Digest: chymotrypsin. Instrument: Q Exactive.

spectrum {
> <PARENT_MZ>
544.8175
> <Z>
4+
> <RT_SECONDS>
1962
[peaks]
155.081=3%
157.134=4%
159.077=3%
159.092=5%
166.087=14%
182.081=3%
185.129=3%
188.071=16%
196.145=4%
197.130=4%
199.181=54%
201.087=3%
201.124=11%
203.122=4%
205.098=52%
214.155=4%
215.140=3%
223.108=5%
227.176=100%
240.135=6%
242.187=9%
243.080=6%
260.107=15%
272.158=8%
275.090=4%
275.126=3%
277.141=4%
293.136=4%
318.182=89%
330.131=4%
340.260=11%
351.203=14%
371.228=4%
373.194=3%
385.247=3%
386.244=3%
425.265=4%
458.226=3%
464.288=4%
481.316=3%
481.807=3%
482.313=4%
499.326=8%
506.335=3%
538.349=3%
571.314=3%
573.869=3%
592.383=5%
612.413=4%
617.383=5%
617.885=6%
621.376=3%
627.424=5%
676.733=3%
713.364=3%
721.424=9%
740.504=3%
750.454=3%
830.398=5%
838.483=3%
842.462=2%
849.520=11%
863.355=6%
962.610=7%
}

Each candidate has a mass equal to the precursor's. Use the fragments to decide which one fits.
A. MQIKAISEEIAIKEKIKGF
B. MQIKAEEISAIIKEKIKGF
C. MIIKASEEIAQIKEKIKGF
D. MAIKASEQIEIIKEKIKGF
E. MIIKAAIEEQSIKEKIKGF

Choice B (MQIKAEEISAIIKEKIKGF). Per candidate, the matched b and y ions number 14 for A, 16 for B, 10 for C, 11 for D and 10 for E.

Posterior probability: 0.99
Fragment ions: 166.087 y1; 205.098 y2-H2O; 223.108 y2; 243.080 b2-NH3; 260.107 b2; 351.203 y3; 373.194 b3; 425.265 y7^2; 464.288 y4; 481.807 y8^2; 538.349 y9^2; 573.869 y10^2; 592.383 y5; 617.383 y11^2; 617.885 y11^2 M+1; 721.424 y6; 838.483 y15^2; 849.520 y7; 962.610 y8